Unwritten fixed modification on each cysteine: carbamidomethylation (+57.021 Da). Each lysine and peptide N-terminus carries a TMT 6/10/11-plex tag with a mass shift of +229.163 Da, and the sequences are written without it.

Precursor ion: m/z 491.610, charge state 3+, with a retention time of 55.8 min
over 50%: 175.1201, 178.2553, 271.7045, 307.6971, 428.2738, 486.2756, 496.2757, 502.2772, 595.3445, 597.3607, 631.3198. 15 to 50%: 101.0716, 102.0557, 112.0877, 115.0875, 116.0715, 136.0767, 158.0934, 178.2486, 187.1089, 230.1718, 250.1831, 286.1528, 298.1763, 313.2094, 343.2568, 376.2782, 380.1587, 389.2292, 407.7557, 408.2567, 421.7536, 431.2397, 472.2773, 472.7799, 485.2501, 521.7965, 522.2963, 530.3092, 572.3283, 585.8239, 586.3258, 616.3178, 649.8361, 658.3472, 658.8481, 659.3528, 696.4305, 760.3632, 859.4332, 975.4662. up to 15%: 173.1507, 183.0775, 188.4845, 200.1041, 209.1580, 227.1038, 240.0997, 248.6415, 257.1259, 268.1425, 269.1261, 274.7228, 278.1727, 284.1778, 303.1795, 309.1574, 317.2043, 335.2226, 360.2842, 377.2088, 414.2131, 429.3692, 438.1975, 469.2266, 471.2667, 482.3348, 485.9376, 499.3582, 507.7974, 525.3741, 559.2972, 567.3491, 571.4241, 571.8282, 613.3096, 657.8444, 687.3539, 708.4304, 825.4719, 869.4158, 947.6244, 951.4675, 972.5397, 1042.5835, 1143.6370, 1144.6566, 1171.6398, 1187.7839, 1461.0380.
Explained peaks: y1 at 175.12 | y2 at 303.18 | y3 at 431.24 | y4 at 502.28 | y5 at 631.32 | y6 at 760.36 | y7 at 859.43 | b1 at 343.26 | b2 at 499.36 | b2^2 at 250.18 | b3^2 at 307.70 | b5^2 at 421.75 | b6^2 at 486.28 | b7 at 1042.58 | b7^2 at 521.80 | b8^2 at 585.82 | y1-NH3 at 158.09 | y2-NH3 at 286.15 | y3-NH3 at 414.21 | y4-NH3 at 485.25 | y5-H2O at 613.31 | b2-NH3 at 482.33 | b3-NH3 at 597.36 | b4-NH3 at 696.43 | b5-NH3 at 825.47 | prec-NH3^3 at 485.94 | imm Q at 101.07 | imm E at 102.06 | imm R-NH3 at 112.09 | intact tag at 230.17 | b8^2 iso1 at 586.33
Proposed sequence: LRDVEEAQQR
Assignment confidence: almost certain, 99%
PTMs: only the fixed ones
Monoisotopic mass: 1471.7946 Da
Share of listed intensity explained: 43%
Bond coverage: 9 of 9
From protein: Flagellar motor switch protein FliG (Dhaf_4149, B8FTR5)
Location: 299-308
Taxon: Desulfitobacterium hafniense

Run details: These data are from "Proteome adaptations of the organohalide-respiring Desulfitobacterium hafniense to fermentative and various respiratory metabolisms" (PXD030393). The sample was taken from Desulfitobacterium hafniense DCB-2. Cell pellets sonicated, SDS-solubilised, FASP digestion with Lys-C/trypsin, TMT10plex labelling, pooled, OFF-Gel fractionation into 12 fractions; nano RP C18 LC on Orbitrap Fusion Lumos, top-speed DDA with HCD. Conditions of this sample: strain: DCB-2; material: cells; extract: OFF-Gel peptide fraction; fraction: 03. Digestion enzyme: trypsin. The instrument was Orbitrap Fusion Lumos, and the fragmentation method was HCD.